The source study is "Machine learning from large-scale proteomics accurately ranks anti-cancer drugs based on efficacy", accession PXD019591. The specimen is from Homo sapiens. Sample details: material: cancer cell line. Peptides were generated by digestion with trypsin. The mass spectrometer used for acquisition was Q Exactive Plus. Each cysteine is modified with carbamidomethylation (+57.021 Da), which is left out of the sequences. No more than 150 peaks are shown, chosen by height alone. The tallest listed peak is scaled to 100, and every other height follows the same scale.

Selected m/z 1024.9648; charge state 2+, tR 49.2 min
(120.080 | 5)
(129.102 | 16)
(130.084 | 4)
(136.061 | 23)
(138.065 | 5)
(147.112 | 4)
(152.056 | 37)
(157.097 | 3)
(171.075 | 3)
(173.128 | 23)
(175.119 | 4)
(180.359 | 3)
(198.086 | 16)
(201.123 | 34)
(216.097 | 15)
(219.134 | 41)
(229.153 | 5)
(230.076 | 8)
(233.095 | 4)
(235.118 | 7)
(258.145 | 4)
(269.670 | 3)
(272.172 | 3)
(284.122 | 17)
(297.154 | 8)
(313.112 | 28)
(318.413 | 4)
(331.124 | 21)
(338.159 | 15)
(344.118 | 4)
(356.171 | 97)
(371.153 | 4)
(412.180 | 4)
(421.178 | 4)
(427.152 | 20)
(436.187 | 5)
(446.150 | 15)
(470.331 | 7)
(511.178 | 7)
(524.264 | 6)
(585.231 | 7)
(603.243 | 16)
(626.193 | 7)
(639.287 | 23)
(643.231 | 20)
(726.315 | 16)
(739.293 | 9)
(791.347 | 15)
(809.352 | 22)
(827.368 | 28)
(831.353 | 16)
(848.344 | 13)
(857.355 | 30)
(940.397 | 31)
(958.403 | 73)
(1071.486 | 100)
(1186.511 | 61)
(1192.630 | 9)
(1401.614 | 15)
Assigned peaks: y2 +TV 219.13; b3 +FAH 356.17; b5 +PA 524.26; b6 +D 639.29; b7 +S 726.32; b8 +T 827.37; b9 +M 958.40; b10 +I 1071.49; b11 +D 1186.51; b13 +TN 1401.61; y2-18 201.12; b3-18 338.16; b8-18 809.35; b9-18 940.40; b16-18(2+) 857.36; int. TN-18 198.09; int. TN 216.10; int. ND 230.08; int. TM 233.10; int. HP 235.12; int. PAD 284.12; int. DTN-18 313.11; int. DTN 331.12; int. NDN 344.12; int. PADS 371.15; int. HPAD 421.18; int. DTND 446.15; int. PADSTM 603.24; immonium F 120.08
First choice: FAHPADSTMIDTNDNTVTV
Posterior probability: 0.99
Modified residues: none
Intensity explained: 72%
Backbone bonds with an ion: 10 of 18
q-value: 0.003
Protein match: Muscleblind-like protein 1 (MBNL1, Q9NR56)
Neutral mass: 2047.915 Da
Specificity: one end was not made by the enzyme
Stretches of unproven order: F1-H3, P4-A5, T12-N13, D14-V17, T18-V19